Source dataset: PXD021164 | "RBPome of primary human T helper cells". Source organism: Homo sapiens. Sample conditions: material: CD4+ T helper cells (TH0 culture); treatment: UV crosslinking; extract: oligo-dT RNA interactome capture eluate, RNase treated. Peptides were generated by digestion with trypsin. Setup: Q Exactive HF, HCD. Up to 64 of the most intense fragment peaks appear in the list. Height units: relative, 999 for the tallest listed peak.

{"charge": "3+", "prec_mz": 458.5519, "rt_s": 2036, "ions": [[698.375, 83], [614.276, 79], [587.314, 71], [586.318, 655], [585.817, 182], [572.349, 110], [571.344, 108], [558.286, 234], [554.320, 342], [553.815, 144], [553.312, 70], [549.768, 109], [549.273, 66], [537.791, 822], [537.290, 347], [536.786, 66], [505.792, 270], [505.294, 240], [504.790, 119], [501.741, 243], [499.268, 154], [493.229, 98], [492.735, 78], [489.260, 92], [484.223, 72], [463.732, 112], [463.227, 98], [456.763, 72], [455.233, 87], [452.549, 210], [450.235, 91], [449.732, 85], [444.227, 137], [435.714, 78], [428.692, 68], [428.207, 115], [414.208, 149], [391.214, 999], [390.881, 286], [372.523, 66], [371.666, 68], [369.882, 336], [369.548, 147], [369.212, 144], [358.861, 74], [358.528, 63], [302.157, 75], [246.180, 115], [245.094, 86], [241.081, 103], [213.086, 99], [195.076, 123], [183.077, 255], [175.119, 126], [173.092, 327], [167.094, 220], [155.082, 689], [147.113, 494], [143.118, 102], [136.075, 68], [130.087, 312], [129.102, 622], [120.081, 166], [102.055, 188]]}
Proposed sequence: EEIDREFH(cam)NK [0.70] or other [0.30]
Measured neutral mass: 1372.634 Da
Peak assignments:
mz,ion
129.102,y1-H2O
147.113,y1
130.087,y1-NH3
501.741,y7 2+
558.286,y8 2+
452.549,precursor-H2O 3+
102.055,a1
120.081,imm(F)
444.227,y6 2+
549.768,y8-NH3 2+
241.081,b2-H2O
493.229,y7-NH3 2+
455.233,y3
614.276,b9 2+
435.714,y6-NH3 2+
492.735,y7-H2O 2+
372.523,y8 3+
549.273,y8-H2O 2+